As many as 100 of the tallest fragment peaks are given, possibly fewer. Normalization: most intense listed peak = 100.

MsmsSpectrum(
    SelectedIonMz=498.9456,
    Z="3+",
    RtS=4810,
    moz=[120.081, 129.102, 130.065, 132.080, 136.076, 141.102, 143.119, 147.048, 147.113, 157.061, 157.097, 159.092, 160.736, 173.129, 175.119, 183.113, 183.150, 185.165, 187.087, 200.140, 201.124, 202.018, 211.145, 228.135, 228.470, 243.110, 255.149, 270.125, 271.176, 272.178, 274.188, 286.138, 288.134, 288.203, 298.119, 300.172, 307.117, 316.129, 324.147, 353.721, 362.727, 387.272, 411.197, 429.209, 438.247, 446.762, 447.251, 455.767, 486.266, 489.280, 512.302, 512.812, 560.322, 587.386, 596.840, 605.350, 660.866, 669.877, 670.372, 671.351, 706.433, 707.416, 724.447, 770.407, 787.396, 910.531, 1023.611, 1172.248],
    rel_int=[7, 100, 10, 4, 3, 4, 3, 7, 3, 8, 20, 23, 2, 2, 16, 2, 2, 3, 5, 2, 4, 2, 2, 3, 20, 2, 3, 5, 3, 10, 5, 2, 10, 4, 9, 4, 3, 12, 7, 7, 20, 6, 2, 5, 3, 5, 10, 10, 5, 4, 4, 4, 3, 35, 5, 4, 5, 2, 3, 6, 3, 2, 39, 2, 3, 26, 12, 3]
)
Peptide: GVEWLWHSIVIR (99%)
Modifications: none | Theoretical neutral mass: 1493.8143 Da | Source protein: Plakophilin-2 (PKP2, Q99959) | Location: 673-684
Fragment annotation: 129.10 (a2), 157.10 (b2), 159.09 (imm(W)), 173.13 (internal-SI-CO), 175.12 (y1), 183.11 (internal-SI-H2O), 201.12 (internal-SI), 271.18 (y2-NH3), 272.18 (internal-WL-CO), 286.14 (b3), 288.13 (internal-EW-CO), 288.20 (y2), 298.12 (internal-EW-H2O), 300.17 (internal-WL), 316.13 (internal-EW), 324.15 (internal-WH), 353.72 (y6-H2O++), 362.73 (y6++), 387.27 (y3), 446.76 (y7-H2O++), 447.25 (y7-NH3++), 455.77 (y7++), 512.30 (y8++), 587.39 (y5), 596.84 (y9-NH3++), 605.35 (y9++), 660.87 (b11++), 669.88 (y10++), 706.43 (y6-H2O), 707.42 (y6-NH3), 724.45 (y6), 910.53 (y7), 1023.61 (y8)

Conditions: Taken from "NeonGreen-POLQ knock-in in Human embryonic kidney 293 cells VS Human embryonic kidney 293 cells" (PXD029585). The material is from Homo sapiens. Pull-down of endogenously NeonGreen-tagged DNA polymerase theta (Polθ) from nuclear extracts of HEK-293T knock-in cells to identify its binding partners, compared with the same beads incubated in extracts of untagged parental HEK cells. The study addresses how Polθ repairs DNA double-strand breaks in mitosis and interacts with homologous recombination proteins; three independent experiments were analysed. Sample conditions: strain: HEK-293T; material: nuclear extract; extract: mNeonGreen-Trap immunoprecipitation. Proteins were subjected to digestion with trypsin. The instrument in this experiment was Orbitrap Exploris 480; ions were fragmented by HCD.